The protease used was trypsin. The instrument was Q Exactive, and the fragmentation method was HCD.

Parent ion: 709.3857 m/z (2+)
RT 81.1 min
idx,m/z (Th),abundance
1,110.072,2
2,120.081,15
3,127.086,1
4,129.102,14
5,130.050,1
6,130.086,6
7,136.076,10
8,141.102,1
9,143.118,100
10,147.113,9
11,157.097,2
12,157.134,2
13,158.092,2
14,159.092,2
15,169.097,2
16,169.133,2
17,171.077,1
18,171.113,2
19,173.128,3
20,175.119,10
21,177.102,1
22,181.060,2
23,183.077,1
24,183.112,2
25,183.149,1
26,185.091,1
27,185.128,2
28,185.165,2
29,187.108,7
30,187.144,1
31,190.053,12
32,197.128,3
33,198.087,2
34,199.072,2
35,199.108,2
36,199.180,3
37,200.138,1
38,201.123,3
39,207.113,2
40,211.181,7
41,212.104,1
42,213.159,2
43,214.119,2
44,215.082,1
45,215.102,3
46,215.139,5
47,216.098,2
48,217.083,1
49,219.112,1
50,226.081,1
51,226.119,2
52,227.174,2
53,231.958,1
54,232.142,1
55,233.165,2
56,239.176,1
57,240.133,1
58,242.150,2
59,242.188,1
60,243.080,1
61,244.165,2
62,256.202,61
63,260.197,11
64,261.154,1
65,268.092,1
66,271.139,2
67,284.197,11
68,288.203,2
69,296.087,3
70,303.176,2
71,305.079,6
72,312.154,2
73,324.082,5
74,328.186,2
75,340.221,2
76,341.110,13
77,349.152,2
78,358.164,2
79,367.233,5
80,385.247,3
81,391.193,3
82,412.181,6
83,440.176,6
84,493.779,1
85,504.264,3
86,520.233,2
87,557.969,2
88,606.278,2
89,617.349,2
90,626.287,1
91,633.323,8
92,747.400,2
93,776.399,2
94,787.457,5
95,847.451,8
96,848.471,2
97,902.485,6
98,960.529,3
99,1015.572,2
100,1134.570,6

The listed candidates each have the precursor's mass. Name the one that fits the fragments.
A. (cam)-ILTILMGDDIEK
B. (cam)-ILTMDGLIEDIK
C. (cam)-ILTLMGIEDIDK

B: (cam)-ILTMDGLIEDIK.

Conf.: 90%
Assignments: [(129.102, "y1-H2O"), (130.086, "y1-NH3"), (143.118, "a1"), (147.113, "y1"), (171.113, "b1"), (187.144, "internal LT-CO"), (197.128, "internal LT-H2O"), (199.180, "internal LI-CO"), (215.139, "internal LT"), (227.174, "internal LI"), (242.188, "y2-H2O"), (256.202, "a2"), (260.197, "y2"), (284.197, "b2"), (358.164, "internal IED"), (367.233, "b3-H2O"), (385.247, "b3"), (504.264, "y4"), (617.349, "y5"), (787.457, "y7"), (902.485, "y8"), (1134.570, "y10")]